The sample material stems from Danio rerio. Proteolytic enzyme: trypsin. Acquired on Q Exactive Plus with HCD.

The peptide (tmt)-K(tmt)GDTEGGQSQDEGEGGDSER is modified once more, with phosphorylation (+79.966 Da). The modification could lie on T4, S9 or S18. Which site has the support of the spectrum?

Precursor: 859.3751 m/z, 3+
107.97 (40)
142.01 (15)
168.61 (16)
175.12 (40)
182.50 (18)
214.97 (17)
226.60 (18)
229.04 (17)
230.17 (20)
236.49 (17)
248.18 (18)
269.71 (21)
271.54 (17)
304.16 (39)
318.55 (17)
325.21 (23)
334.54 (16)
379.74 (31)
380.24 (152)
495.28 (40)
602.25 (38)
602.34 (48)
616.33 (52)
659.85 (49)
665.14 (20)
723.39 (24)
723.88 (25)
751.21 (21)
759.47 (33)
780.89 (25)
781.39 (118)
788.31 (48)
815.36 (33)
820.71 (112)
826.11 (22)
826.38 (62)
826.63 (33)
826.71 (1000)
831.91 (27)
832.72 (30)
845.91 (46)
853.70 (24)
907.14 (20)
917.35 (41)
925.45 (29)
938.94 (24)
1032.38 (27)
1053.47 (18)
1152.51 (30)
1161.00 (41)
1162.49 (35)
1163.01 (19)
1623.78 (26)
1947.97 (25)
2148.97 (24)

S18 accounts for b9++ at 659.85, b11++ at 781.39 and b12++ at 845.91, which S9 cannot do. Looking at b8++ at 616.33, b9++ at 659.85 and b11++ at 781.39, the match is with S18, not with T4. Position of the modification: S18. Written out: (tmt)-K(tmt)GDTEGGQSQDEGEGGDS(ph)ER.

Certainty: very strong
Ion assignments:
- 175.12: y1
- 230.17: whole tag
- 304.16: y2
- 380.24: b3++
- 495.28: b5++
- 602.25: y6-H3PO4
- 616.33: b8++
- 659.85: b9++
- 723.88: b10++
- 759.47: b3
- 781.39: b11++
- 788.31: y8-H3PO4
- 826.71: parent-H3PO4+++
- 845.91: b12++
- 853.70: parent-NH3+++
- 917.35: y9-H3PO4
- 938.94: b14++
- 1032.38: y10-H3PO4
- 1053.47: b17++
- 1152.51: b19-H3PO4++